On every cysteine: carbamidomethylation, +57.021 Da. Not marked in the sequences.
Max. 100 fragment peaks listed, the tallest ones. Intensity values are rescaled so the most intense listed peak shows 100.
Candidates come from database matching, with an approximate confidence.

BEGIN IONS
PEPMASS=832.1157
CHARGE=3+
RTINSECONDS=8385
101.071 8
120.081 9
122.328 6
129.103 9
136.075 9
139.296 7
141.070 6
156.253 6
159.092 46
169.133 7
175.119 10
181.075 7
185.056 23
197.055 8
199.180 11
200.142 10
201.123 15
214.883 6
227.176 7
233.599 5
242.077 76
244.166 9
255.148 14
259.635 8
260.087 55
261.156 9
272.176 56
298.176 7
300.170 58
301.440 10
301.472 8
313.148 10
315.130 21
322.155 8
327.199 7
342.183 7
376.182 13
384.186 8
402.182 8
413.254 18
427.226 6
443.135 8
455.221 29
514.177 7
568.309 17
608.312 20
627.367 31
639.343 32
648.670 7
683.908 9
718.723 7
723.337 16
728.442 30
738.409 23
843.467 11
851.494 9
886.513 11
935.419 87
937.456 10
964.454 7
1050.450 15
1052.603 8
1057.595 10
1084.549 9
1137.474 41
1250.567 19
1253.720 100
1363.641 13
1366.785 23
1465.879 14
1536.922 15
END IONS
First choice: DSGMPSGAAAIAVLPVTLDTPLNRK (90%)
Modifications: none
Theoretical neutral mass: 2493.3261 Da
Mass error: -0.3 ppm
Backbone bonds with an ion: 9 of 24
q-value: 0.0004
Observed mass: 2493.325 Da
Order taken from the database: D1-G3, P5-I11, P15-V16, T17-L18, T20-K25
Peak identities:
129.10  y1-H2O
185.06  b2-H2O
242.08  b3-H2O
260.09  b3
298.18  internal PVT
313.15  internal PSGA
384.19  internal PSGAA
627.37  y11²⁺
683.91  y12²⁺
728.44  y6
843.47  y7
1052.60  y21²⁺
1057.60  y9
1253.72  y11
1366.79  y12
1465.88  y13
1536.92  y14

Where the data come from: In terms of species, the sample is from Sus scrofa domesticus. Protein digestion was performed with trypsin. How were the spectra acquired? On Q Exactive HF, using HCD.